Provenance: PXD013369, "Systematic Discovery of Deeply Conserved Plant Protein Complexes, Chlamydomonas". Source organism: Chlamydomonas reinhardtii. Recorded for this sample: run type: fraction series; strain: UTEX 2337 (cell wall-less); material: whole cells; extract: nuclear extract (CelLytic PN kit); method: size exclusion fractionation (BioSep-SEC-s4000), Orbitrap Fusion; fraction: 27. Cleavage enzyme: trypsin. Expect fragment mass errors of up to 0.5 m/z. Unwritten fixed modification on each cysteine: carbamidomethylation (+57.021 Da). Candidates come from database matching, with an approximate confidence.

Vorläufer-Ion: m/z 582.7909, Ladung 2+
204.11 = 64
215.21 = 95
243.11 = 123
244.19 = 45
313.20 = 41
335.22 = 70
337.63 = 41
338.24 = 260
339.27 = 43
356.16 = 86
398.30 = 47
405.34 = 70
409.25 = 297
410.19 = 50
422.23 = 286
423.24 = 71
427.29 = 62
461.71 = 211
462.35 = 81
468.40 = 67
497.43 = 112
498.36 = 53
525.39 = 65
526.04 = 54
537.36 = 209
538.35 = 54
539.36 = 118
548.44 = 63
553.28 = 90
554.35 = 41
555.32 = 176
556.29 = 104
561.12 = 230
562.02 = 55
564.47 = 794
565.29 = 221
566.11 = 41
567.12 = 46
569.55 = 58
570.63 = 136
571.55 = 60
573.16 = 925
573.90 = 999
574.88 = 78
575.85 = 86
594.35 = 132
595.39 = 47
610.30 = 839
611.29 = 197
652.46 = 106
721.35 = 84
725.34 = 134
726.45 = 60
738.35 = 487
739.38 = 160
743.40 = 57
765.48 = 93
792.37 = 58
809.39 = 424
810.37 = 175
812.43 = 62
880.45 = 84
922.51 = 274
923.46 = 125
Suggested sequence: ELLAQGMSMGK [confident]
Elemental formula: C48H85N13O16S2
Theoretical neutral mass: 1163.5679 Da
Explained intensity: 60%
Backbone bonds with an ion: 8 of 10
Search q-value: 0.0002
From protein: Eukaryotic translation initiation factor 3 subunit C (CHLRE_04g217550v5, A0A2K3DTD5)
Residues: 593-603
Neutral mass: 1163.567 Da
Stretches of unproven order: E1-L2, G10-K11
Fragment assignments: 204.11 y2; 215.21 a2; 243.11 b2; 335.22 y3; 338.24 b3-18; 356.16 b3; 409.25 b4-18; 410.19 b4-18 isotope; 422.23 y4; 423.24 y4 isotope; 427.29 b4; 461.71 y9^2; 537.36 b5-18; 553.28 y5; 554.35 y5 isotope; 555.32 b5; 573.90 p-18^2; 594.35 b6-18; 610.30 y6; 611.29 y6 isotope; 721.35 y7-17; 725.34 b7-18; 738.35 y7; 739.38 y7 isotope; 743.40 b7; 792.37 y8-17; 809.39 y8; 810.37 y8 isotope; 812.43 b8-18; 922.51 y9; 923.46 y9 isotope